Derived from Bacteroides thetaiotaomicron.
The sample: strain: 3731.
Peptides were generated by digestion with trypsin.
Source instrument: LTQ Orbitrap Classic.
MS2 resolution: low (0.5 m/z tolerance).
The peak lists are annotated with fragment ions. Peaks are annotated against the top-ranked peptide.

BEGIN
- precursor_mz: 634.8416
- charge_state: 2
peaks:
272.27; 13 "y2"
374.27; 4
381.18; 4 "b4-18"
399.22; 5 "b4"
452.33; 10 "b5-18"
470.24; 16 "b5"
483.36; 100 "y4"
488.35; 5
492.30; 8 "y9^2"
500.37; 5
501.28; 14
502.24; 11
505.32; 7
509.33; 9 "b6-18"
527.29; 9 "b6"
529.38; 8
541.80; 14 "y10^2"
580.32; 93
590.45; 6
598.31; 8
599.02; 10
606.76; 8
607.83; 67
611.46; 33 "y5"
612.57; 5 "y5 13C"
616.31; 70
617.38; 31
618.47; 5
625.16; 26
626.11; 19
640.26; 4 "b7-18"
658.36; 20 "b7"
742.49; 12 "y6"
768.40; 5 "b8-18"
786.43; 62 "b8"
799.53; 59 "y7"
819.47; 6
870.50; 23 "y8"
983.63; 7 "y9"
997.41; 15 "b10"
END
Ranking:
  SVVLAGMQPNPR [99%]
Mods: none | Monoisotopic mass: 1267.6707 Da | Error: -1.6 ppm | Cleavages seen: 8 of 11 | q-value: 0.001 | Precursor neutral mass: 1267.669 Da